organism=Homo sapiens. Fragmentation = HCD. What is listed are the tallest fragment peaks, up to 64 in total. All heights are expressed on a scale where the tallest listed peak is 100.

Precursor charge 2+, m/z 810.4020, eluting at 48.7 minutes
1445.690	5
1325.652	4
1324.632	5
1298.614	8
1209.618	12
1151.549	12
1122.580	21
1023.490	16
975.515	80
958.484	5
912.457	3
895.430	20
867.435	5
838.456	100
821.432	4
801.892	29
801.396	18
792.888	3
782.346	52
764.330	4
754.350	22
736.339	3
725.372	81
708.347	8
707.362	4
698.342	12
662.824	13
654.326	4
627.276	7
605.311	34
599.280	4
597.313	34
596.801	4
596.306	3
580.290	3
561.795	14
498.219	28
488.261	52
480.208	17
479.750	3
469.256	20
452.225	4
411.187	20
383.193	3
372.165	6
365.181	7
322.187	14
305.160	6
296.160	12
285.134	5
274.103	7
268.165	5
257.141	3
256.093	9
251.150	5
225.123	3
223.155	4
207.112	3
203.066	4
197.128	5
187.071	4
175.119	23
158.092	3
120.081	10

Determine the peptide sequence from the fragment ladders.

With a charge of 2+, the precursor at m/z 810.4020 amounts to 1618.789 Da as a neutral molecule.

Beginning at water plus a proton (19.018), read the y ions from the C-terminus:
y1 175.119: +156.101 = R
y2 322.187: +147.068 = F
y3 469.256: +147.069 = F
y4 597.313: +128.057 = Q
y5 725.372: +128.059 = Q
y6 838.456: +113.084 = L/I
y7 975.515: +137.059 = H
y8 1122.580: +147.065 = F
y9 1209.618: +87.038 = S
y10 1324.632: +115.014 = D
Gap from the last y ion to MH+: 295.16 = an unassigned stretch

Take a proton (1.007) as the start and read the b series from the N-terminus:
b? 225.123: +224.116 = an unassigned stretch
b? 296.160: +71.037 = A
b? 411.187: +115.027 = D
b? 498.219: +87.032 = S
b? 782.346: +284.127 = a gap that fits F + H (order open)
b? 895.430: +113.084 = L/I
b? 1023.490: +128.060 = Q
b? 1151.549: +128.059 = Q
b? 1298.614: +147.065 = F
b? 1445.690: +147.076 = F
Subtracting water and the last b ion from MH+: 156.10 = R

So far the sequence reads [224.116]ADSFHLQQFFR, with masses in place of the unread parts. L = Leu or Ile.

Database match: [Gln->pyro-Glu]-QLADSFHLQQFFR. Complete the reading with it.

224.116 Da is [Gln->pyro-Glu]-QL, whose residues add up to 224.116.
Its calculated mass is 1618.789 Da, and the precursor gives 1618.789.

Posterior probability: 0.99
Peak identities: 120.081 = imm. F | 158.092 = y1-NH3 | 175.119 = y1 | 187.071 = int. AD | 197.128 = a2 | 203.066 = int. DS | 207.112 = b2-H2O | 223.155 = int. HL-CO | 225.123 = b2 | 251.150 = int. HL | 256.093 = int. ADS-H2O | 257.141 = int. FH-CO | 268.165 = a3 | 274.103 = int. ADS | 285.134 = int. FH | 296.160 = b3 | 305.160 = y2-NH3 | 322.187 = y2 | 372.165 = int. SFH | 383.193 = a4 | 411.187 = b4 | 452.225 = y3-NH3 | 469.256 = y3 | 479.750 = y7-NH3 2+ | 480.208 = b5-H2O | 488.261 = y7 2+ | 498.219 = b5 | 561.795 = y8 2+ | 580.290 = y4-NH3 | 596.306 = y9-H2O 2+ | 596.801 = y9-NH3 2+ | 597.313 = y4 | 605.311 = y9 2+ | 627.276 = b6-H2O | 662.824 = y10 2+ | 698.342 = y11 2+ | 708.347 = y5-NH3 | 725.372 = y5 | 754.350 = a7 | 764.330 = b7-H2O | 782.346 = b7 | 801.396 = parent-H2O 2+ | 801.892 = parent-NH3 2+ | 821.432 = y6-NH3 | 838.456 = y6 | 867.435 = a8 | 895.430 = b8 | 958.484 = y7-NH3 | 975.515 = y7 | 1023.490 = b9 | 1122.580 = y8 | 1151.549 = b10 | 1209.618 = y9 | 1298.614 = b11 | 1324.632 = y10 | 1445.690 = b12